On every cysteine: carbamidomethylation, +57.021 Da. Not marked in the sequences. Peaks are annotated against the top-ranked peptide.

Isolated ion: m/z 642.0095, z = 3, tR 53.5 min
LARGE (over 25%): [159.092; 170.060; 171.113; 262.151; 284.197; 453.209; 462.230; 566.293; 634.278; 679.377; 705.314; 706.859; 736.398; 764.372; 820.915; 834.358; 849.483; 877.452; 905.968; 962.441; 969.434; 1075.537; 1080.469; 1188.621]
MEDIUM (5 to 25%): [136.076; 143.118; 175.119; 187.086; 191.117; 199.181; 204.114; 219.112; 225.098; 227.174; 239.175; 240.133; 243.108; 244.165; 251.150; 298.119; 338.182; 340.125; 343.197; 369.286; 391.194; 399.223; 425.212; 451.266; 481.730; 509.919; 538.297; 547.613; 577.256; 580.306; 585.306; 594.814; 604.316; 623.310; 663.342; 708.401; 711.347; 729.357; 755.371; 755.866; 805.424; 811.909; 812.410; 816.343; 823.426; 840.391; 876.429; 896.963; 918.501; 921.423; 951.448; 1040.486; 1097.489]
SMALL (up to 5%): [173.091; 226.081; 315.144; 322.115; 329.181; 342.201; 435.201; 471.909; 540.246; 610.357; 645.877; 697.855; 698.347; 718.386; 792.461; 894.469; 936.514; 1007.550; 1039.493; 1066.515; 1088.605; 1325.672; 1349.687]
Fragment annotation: [(175.119, "y1"), (262.151, "y2"), (391.194, "y3"), (462.230, "y4"), (577.256, "y5"), (634.278, "y6"), (705.314, "y7"), (834.358, "y8"), (481.730, "y9 2+"), (1075.537, "y10"), (1188.621, "y11"), (594.814, "y11 2+"), (1325.672, "y12"), (663.342, "y12 2+"), (706.859, "y13 2+"), (764.372, "y14 2+"), (820.915, "y15 2+"), (547.613, "y15 3+"), (877.452, "y16 2+"), (585.306, "y16 3+"), (905.968, "y17 2+"), (604.316, "y17 3+"), (171.113, "b2"), (284.197, "b3"), (736.398, "b7"), (849.483, "b8"), (610.357, "b11 2+"), (645.877, "b12 2+"), (816.343, "y8-H2O"), (697.855, "y13-H2O 2+"), (698.347, "y13-NH3 2+"), (755.371, "y14-H2O 2+"), (755.866, "y14-NH3 2+"), (811.909, "y15-H2O 2+"), (896.963, "y17-H2O 2+"), (718.386, "b7-H2O"), (823.426, "b16-NH3 2+"), (143.118, "a2"), (708.401, "a7"), (199.181, "internal LL-CO"), (225.098, "internal SH"), (227.174, "internal LL"), (251.150, "internal HL"), (322.115, "internal DSH-H2O"), (329.181, "internal KEA"), (338.182, "internal SHL"), (340.125, "internal DSH"), (342.201, "internal LLD"), (399.223, "internal GLLD"), (451.266, "internal SHLI"), (453.209, "internal LDSH"), (812.410, "y15-H2O 2+ isotope")]
Candidate: LGLLDSHLIKEAGDAESR
Conf.: 0.99
Mass error: +0.3 ppm | Explained intensity: 72% | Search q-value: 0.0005 | Protein match: 14-3-3 protein sigma (SFN, P31947) | Measured neutral mass: 1923.007 Da | Peptide ends: one end was not made by the enzyme | Residues the ladder does not order: none

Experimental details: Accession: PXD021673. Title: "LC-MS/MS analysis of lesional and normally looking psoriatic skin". Biological source: Homo sapiens. Experimental condition: material: healthy skin; clinical group: healthy volunteer. Digestion enzyme: trypsin. The fragmentation method was HCD, and the measurements were made on Q Exactive.